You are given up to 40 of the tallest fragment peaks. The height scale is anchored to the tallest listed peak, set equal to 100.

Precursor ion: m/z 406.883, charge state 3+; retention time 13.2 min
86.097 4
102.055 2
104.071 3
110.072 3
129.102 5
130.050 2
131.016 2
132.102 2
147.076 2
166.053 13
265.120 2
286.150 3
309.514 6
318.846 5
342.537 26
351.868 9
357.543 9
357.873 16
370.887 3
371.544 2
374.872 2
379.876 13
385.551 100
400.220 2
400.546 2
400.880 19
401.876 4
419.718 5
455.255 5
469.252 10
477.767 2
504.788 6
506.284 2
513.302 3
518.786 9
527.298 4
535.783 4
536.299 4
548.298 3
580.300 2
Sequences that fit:
* RERERQVVM[+15.9949] (confidence 90%)
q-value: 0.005
Protein's organism: Homo sapiens
Measured neutral mass: 1217.627 Da
Annotated peaks: 385.551 (precursor-CH4SO^3), 400.880 (precursor-H2O^3), 166.053 (y1), 469.252 (b7-NH3^2), 518.786 (b8-NH3^2), 419.718 (b6-NH3^2), 527.298 (b8^2), 286.150 (b2), 477.767 (b7^2), 102.055 (imm E), 265.120 (y2)

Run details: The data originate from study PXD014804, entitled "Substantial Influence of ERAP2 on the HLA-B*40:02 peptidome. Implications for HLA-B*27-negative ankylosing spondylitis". The sample under study is from Homo sapiens. Conditions of this sample: strain: HMy2.C1R transfected with HLA-B*40:02; material: B lymphoblastoid cells; extract: HLA class I-bound peptides (W6/32 immunoaffinity, acid elution). The peptides went into the measurement without being digested by a protease. Acquired on Q Exactive with HCD.